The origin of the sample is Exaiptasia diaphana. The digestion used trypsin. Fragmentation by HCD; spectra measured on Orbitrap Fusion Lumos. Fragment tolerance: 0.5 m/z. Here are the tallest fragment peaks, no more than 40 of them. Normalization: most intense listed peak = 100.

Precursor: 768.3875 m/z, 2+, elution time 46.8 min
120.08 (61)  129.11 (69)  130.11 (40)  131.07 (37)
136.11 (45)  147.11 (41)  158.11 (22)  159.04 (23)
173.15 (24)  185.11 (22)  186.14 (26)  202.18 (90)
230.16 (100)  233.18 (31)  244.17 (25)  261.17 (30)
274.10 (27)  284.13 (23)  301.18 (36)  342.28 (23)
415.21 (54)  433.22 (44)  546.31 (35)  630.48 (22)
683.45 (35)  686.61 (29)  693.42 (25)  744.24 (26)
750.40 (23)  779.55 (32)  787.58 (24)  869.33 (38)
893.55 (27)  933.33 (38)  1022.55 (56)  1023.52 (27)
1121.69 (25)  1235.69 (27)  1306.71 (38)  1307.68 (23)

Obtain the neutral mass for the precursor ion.
1534.760 Da, from (m/z − 1.00728) × 2.

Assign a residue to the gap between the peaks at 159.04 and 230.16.
The peaks are 71.12 apart, matching alanine (A) with residue mass 71.04.

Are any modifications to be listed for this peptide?
Reportable modification: yes; carbamidomethylation on the N-terminus.

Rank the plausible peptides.
  [Carbamidomethyl]-TAANVEEAFINTAK (confidence 0.85)

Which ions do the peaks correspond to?
- immonium F, 120.08
- y1-H2O, 129.11
- y1, 147.11
- b1, 159.04
- a2, 202.18
- b2, 230.16
- b3-NH3, 284.13
- b3, 301.18
- b4, 415.21
- y4, 433.22
- y5, 546.31
- y6, 693.42
- y8, 893.55
- y9, 1022.55
- y9 isotope, 1023.52
- y10, 1121.69
- y11, 1235.69
- y12, 1306.71
- y12 isotope, 1307.68

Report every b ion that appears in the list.
b1, b2, b3 and b4.